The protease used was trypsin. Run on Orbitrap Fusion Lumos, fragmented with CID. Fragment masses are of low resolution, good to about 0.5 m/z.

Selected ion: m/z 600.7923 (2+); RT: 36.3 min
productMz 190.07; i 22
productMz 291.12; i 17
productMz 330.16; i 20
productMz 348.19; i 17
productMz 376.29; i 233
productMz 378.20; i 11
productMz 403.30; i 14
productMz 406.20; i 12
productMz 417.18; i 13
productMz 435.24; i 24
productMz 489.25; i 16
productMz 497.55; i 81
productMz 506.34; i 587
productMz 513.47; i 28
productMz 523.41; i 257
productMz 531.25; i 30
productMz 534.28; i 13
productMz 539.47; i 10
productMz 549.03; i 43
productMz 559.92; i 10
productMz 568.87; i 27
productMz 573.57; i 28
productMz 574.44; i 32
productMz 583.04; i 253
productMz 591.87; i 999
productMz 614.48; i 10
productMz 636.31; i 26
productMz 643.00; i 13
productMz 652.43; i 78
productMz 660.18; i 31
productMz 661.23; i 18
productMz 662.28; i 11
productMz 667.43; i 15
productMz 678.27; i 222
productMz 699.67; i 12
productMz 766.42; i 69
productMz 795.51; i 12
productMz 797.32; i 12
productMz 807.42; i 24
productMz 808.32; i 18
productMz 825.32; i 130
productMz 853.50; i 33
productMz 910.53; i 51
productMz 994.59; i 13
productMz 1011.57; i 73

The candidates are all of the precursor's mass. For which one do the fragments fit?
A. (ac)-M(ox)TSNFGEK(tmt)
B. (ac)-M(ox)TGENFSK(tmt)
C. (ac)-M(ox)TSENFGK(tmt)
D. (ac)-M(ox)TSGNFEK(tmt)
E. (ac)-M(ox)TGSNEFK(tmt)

Answer: E

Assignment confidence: 99%
Identified fragments:
376.29	y1
523.41	y2
652.43	y3
766.42	y4
853.50	y5
910.53	y6
1011.57	y7
506.34	y7^2
190.07	b1
435.24	b4
678.27	b6
825.32	b7
497.55	y7-18^2
531.25	b5-18
660.18	b6-18
807.42	b7-18
591.87	precursor-18^2